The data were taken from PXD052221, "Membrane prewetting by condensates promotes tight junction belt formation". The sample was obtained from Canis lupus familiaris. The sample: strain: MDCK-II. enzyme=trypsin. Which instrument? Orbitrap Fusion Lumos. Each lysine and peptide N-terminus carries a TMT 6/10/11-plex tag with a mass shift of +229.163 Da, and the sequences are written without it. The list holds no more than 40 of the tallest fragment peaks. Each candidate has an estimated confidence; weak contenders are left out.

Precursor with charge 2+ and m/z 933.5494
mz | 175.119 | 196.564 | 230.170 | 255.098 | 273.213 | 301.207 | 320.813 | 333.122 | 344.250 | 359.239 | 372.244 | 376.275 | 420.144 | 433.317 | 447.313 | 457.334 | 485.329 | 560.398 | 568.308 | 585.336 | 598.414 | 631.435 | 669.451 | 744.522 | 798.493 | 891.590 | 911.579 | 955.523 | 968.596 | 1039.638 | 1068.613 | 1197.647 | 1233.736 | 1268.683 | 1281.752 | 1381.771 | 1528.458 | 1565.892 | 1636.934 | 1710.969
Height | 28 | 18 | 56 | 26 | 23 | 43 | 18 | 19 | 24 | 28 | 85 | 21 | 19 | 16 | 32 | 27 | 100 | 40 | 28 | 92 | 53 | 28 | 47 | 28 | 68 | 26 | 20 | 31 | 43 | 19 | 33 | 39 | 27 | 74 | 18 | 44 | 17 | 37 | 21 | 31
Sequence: AALLAELGALEPEALR 99%
Mods: only the fixed ones; Calculated monoisotopic mass: 1865.0825 Da; Residues whose order the peaks leave open: L10-E11, P12-E13, A14-L15
Fragment annotation:
* 175.119 = y1
* 230.170 = cleaved tag
* 273.213 = a1
* 301.207 = b1
* 344.250 = a2
* 359.239 = y3
* 372.244 = b2
* 457.334 = a3
* 485.329 = b3
* 568.308 = y5-NH3
* 585.336 = y5
* 598.414 = b4
* 669.451 = b5
* 798.493 = b6
* 911.579 = b7
* 955.523 = y9
* 968.596 = b8
* 1039.638 = b9
* 1068.613 = y10
* 1197.647 = y11
* 1268.683 = y12
* 1281.752 = b11
* 1381.771 = y13
* 1565.892 = y15